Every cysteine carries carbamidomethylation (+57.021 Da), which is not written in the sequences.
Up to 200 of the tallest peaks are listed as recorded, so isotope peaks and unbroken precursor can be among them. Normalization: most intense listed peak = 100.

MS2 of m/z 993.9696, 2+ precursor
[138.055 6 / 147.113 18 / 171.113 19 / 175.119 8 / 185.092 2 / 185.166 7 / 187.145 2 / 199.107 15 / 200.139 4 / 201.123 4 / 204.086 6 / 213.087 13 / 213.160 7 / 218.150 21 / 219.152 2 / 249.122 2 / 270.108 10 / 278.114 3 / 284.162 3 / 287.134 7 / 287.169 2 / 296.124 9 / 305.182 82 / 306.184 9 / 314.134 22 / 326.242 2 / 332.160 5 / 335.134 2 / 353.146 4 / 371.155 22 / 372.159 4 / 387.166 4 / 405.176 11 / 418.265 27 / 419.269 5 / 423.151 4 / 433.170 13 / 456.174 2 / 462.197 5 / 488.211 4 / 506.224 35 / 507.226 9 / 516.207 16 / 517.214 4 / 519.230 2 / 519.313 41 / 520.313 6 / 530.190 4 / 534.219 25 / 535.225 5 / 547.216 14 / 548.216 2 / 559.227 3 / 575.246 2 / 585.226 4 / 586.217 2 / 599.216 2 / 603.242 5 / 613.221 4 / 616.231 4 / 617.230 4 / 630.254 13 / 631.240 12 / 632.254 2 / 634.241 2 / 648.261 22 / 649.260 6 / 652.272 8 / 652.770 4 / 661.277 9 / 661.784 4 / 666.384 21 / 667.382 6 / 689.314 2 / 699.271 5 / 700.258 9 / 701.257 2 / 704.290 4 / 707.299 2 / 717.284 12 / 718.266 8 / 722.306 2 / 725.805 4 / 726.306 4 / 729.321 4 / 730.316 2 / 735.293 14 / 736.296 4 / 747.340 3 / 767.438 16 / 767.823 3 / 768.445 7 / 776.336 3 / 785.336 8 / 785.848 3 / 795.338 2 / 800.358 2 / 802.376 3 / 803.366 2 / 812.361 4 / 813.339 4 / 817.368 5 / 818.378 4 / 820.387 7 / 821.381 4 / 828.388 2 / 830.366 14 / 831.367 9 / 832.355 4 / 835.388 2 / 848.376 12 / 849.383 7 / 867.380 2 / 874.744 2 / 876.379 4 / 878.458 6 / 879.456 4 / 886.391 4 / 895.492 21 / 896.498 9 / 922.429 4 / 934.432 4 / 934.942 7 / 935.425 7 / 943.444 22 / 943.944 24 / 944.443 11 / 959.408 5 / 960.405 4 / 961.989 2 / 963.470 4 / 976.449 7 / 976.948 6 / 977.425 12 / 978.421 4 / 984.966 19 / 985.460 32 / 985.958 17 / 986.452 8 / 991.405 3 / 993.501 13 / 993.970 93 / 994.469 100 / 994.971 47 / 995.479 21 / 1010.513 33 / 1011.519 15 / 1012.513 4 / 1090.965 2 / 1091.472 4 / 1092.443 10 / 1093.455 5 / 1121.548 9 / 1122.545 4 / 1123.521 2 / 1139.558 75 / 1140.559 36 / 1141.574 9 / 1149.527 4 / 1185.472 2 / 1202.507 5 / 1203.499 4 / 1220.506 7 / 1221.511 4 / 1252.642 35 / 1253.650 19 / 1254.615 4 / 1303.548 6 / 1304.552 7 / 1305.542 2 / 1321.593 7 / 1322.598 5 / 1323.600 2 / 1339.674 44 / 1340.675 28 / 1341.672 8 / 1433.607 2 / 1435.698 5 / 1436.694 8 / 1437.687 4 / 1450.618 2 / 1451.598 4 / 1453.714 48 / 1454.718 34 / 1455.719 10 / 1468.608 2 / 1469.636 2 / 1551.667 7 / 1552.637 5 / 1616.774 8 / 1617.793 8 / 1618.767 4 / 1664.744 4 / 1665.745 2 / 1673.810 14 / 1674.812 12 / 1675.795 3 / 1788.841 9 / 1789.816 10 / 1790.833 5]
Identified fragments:
y1	147.11
y2	218.15
y3	305.18
y4	418.27
y5	519.31
y6	666.38
y8	895.49
y9	1010.51
y10	1139.56
y11	1252.64
y12	1339.67
y13	1453.71
y14	1616.77
y15	1673.81
y16	1788.84
y17^2	943.44
b2	199.11
b3	314.13
b4	371.16
b5	534.22
b6	648.26
b7	735.29
b8	848.38
b9	977.43
b10	1092.44
b11	1220.51
b13	1468.61
y2-18	200.14
y2-17	201.12
y3-18	287.17
y8-17	878.46
y10-18	1121.55
y13-18	1435.70
y13-17	1436.69
y17-18^2	934.43
b3-18	296.12
b4-18	353.15
b5-18	516.21
b6-18	630.25
b6-17	631.24
b7-18	717.28
b7-17	718.27
b8-18	830.37
b9-18	959.41
b12-18	1303.55
b13-18	1450.62
b13-17	1451.60
b14-18	1551.67
b14-17	1552.64
b15-18	1664.74
a2	171.11
a5	506.22
a7	707.30
a8	820.39
prec-18^2	984.97
prec-17^2	985.46
prec^2	993.97
PD-28 internal	185.09
PD internal	213.09
TF internal	249.12
PDG internal	270.11
YN internal	278.11
GYN internal	335.13
PDGY internal	433.17
PDGYN internal	547.22
PDGYNS internal	634.24
y2 iso1	219.15
y3 iso1	306.18
b4 iso1	372.16
y4 iso1	419.27
a5 iso1	507.23
b5-18 iso1	517.21
y5 iso1	520.31
b5 iso1	535.23
PDGYN internal iso1	548.22
b6 iso1	649.26
y6 iso1	667.38
b7 iso1	736.30
b8-18 iso1	831.37
b8 iso1	849.38
y8-17 iso1	879.46
y8 iso1	896.50
y17-18^2 iso1	934.94
y17^2 iso1	943.94
y17^2 iso2	944.44
b9-18 iso1	960.41
b9 iso1	978.42
prec-17^2 iso1	985.96
prec-17^2 iso2	986.45
prec^2 iso1	994.47
prec^2 iso2	994.97
prec^2 iso3	995.48
y9 iso1	1011.52
b10 iso1	1093.46
y10-18 iso1	1122.55
y10 iso1	1140.56
b11 iso1	1221.51
y11 iso1	1253.65
b12-18 iso1	1304.55
y12 iso1	1340.68
y12 iso2	1341.67
y13-17 iso1	1437.69
y13 iso1	1454.72
y13 iso2	1455.72
b15-18 iso1	1665.75
y15 iso1	1674.81
Best hit: TPDGYNSIEDQTFTISAK (prob. 0.99)
Modified residues: none
Elemental formula: C86H131N21O33
Precursor mass error: +1.4 ppm
Matched intensity: 80%
Backbone bonds with an ion: 17 of 17
Neutral mass: 1985.925 Da
Residues whose order the peaks leave open: none

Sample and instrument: Enzyme used for proteolysis: trypsin.